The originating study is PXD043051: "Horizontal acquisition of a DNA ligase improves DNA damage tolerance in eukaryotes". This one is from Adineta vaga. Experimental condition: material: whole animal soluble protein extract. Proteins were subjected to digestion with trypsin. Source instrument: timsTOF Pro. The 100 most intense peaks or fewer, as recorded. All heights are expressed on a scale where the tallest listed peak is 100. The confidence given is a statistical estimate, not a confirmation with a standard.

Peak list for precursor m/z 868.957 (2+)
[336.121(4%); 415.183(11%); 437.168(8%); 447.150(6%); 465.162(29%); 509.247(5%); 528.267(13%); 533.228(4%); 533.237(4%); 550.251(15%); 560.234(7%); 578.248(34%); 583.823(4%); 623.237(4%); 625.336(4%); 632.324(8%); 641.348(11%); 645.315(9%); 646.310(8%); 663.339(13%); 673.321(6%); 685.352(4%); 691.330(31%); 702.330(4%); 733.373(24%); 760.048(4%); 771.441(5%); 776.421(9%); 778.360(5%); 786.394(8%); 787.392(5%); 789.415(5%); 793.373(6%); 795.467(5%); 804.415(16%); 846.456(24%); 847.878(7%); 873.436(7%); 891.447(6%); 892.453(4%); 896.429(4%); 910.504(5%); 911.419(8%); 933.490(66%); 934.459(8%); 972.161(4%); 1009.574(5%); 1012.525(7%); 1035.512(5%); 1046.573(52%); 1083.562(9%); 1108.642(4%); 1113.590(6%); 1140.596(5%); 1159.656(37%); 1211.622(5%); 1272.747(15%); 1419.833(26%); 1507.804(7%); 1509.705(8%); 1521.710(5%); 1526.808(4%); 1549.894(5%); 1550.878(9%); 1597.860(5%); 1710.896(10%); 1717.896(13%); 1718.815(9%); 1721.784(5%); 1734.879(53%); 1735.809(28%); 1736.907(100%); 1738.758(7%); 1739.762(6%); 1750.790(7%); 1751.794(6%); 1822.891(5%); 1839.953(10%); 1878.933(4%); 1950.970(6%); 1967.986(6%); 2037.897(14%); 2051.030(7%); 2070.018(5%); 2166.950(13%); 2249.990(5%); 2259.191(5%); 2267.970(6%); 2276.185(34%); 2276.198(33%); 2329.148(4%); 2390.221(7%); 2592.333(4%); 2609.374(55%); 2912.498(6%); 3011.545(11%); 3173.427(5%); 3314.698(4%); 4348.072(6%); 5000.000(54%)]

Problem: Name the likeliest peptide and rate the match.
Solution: {"YDGEILLSLTDEQLK": "99%"}

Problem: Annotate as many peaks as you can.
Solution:
y5: 632.32
y6: 733.37
y7: 846.46
y8: 933.49
y9: 1046.57
y10: 1159.66
y11: 1272.75
b3: 336.12
b4: 465.16
b5: 578.25
b6: 691.33
b7: 804.42
b8: 891.45
b4-H2O: 447.15
b5-H2O: 560.23
b6-H2O: 673.32
b8-H2O: 873.44
a4: 437.17
a5: 550.25
a6: 663.34
a7: 776.42
p: 1736.91
internal DGEI: 415.18
b8 isotope: 892.45

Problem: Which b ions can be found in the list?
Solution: b3, b4, b5, b6, b7 and b8.

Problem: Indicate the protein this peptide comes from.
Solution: Phosphatidylinositol 3-kinase regulatory subunit alpha (EDS130_LOCUS2165, A0A813P864, Adineta ricciae), residues 120 to 134; number of other genes with the same peptide: 8.